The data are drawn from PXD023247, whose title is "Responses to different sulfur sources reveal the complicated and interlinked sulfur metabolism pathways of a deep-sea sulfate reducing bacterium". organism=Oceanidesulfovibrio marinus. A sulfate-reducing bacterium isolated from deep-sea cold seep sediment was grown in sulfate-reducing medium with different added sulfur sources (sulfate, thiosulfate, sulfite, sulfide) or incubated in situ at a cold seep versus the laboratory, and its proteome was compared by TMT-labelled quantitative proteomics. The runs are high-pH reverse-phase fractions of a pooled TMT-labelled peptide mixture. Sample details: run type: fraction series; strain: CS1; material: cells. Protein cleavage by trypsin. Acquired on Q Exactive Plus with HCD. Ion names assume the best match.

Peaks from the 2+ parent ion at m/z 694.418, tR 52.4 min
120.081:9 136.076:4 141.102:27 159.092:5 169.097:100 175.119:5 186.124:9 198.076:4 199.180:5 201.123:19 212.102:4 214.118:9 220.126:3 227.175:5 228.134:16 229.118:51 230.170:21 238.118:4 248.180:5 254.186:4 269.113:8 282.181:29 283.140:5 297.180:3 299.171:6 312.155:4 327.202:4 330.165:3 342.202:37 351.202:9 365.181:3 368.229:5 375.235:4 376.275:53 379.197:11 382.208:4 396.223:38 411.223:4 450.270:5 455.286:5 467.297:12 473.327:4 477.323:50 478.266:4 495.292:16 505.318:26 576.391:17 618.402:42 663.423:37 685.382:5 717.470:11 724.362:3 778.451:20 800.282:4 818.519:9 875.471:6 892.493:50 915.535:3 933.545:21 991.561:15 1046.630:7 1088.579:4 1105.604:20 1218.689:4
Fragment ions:
* 376.28 = y1+ +K(+229.16)
* 505.32 = y2+ +E
* 618.40 = y3+ +L
* 717.47 = y4+ +V
* 818.52 = y5+ +T
* 933.55 = y6+ +D
* 1046.63 = y7+ +I
* 229.12 = b2+ +DL
* 342.20 = b3+ +L
* 455.29 = b4+ +I
* 915.54 = y6-H2O+
* 201.12 = a2+
* 312.16 = internal-IDT-H2O
* 330.17 = internal-IDT
* 230.17 = whole tag
Shortlist:
1) DLLIDTVLEK(+229.16) [very high, 99%]
Theoretical neutral mass: 1386.8173 Da | Intensity explained: 33% | Bond coverage: 8 of 9 | Order taken from the database: D1-L2